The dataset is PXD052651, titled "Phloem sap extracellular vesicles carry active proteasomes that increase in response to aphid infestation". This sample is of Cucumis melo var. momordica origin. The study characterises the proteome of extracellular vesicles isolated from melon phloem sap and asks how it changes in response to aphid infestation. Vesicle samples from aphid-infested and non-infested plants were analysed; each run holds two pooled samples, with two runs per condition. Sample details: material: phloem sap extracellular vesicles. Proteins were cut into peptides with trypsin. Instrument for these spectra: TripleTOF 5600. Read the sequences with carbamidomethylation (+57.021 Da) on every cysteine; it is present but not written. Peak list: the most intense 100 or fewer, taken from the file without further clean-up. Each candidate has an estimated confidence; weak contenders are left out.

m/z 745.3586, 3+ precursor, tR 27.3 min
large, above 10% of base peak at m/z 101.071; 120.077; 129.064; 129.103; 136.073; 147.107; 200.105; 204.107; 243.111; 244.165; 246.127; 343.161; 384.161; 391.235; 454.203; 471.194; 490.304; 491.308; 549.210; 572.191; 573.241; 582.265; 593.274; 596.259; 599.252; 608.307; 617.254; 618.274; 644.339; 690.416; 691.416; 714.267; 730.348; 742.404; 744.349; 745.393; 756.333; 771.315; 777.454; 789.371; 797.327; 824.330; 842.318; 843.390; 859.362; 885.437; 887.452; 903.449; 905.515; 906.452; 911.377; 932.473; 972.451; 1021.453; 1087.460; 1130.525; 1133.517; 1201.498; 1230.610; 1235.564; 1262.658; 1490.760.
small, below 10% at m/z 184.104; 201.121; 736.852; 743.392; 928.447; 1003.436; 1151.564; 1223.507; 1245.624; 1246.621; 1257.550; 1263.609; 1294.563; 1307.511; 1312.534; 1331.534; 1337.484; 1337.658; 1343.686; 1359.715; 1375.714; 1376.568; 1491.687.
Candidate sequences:
#1 GAASDSQNGALDNQQSTVVFPK	confident
Molecular formula: C93H148N28O36
Monoisotopic mass: 2233.0611 Da
Matched intensity: 40%
Cleavages seen: 13 of 21
Protein: Heat shock 70 kDa protein 15-like (E5676_scaffold347G002400, A0A5D3BXZ3)
Position in protein: 405-426
Neutral mass: 2233.054 Da
Order not fixed by the main ion series: G1-A2, S4-Q7, N8-A10, T17-V18, P21-K22
Peak identities: 905.515 [y8], 777.454 [y7], 244.165 [y2], 391.235 [y3], 101.071 [a2], 690.416 [y6], 842.318 [b10-NH3], 599.252 [b7-H2O], 972.451 [b11], 617.254 [b7], 129.064 [b2], 243.111 [QN internal], 490.304 [y4], 1087.460 [b12], 859.362 [b10], 1201.498 [b13], 714.267 [b8-NH3], 129.103 [y1-H2O], 200.105 [b3], 343.161 [LDN internal], 1262.658 [y11], 1245.624 [y11-NH3], 1375.714 [y12], 743.392 [y14-H2O^2], 1312.534 [b14-NH3], 1246.621 [y11-NH3 M+1]